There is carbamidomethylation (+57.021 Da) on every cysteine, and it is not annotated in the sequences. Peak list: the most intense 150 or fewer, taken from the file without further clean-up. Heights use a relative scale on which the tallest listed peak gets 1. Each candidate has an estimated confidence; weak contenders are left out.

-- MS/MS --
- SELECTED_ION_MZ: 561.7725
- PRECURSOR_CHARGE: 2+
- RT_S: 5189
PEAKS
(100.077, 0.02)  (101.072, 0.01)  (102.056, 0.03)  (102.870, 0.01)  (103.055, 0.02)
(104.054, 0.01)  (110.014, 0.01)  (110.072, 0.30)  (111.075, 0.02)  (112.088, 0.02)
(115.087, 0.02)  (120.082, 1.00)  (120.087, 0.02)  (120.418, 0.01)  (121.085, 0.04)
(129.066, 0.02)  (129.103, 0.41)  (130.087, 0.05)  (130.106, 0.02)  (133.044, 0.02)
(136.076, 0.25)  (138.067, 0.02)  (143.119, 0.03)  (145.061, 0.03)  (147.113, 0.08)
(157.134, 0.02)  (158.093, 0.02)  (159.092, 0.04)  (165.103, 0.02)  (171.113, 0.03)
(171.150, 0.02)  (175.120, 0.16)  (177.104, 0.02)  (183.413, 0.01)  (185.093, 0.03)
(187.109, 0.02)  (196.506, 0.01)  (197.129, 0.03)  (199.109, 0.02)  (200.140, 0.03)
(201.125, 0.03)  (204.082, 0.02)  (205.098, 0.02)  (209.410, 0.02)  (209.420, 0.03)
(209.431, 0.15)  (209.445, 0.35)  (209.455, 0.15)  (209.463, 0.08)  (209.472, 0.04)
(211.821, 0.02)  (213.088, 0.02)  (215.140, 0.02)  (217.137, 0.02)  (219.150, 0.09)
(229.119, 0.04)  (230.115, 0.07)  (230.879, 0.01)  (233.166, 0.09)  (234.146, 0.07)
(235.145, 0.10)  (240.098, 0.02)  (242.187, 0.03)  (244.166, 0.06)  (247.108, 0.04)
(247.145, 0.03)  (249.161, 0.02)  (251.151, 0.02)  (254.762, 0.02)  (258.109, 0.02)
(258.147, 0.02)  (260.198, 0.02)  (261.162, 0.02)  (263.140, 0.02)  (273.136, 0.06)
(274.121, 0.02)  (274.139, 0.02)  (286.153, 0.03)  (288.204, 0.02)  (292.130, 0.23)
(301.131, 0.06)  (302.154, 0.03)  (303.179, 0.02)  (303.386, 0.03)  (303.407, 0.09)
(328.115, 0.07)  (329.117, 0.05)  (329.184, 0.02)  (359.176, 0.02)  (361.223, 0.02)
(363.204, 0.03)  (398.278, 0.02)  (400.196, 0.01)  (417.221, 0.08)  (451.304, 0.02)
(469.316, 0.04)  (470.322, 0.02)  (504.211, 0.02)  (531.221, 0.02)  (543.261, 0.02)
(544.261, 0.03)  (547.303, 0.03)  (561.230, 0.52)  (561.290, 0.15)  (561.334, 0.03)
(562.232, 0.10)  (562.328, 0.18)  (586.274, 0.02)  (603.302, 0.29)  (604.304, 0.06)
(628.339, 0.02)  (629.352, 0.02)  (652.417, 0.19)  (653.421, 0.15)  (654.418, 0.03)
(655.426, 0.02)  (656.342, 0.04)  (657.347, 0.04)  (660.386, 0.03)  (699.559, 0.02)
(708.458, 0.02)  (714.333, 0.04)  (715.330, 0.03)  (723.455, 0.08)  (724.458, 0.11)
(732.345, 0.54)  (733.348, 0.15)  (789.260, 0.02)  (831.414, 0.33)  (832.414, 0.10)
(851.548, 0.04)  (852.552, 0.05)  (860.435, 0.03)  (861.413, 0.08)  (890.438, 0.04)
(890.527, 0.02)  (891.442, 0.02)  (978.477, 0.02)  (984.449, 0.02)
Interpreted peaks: 175.120 is y1 +R; 303.179 is y2 +Q; 417.221 is y3 +N; 603.302 is y4 +W; 302.154 is y4++; 732.345 is y5 +E; 831.414 is y6 +V; 978.477 is y7 +F; 145.061 is b2 +SG; 292.130 is b3 +F; 158.093 is y1-NH3; 286.153 is y2-NH3; 400.196 is y3-NH3; 586.274 is y4-NH3; 714.333 is y5-H2O; 274.121 is b3-H2O; 101.072 is Q immonium; 102.056 is E immonium; 112.088 is R-NH3 immonium; 120.082 is F immonium; 159.092 is W immonium; 121.085 is F immonium iso1; 604.304 is y4 iso1; 715.330 is y5-H2O iso1; 733.348 is y5 iso1; 832.414 is y6 iso1
Suggested sequence: SGFVEWNQR (99%)
PTMs: none
Elemental formula: C50H71N15O15
Precursor error: +4.5 ppm
Share of listed intensity explained: 36%
From protein: Large ribosomal subunit protein mL44 (mRpL44, Q7K141)
Residues: 69-77

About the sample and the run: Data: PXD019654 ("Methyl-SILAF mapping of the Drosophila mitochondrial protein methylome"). Sample from Drosophila melanogaster. Proteolysis was carried out with trypsin. Tandem mass spectra were obtained by HCD.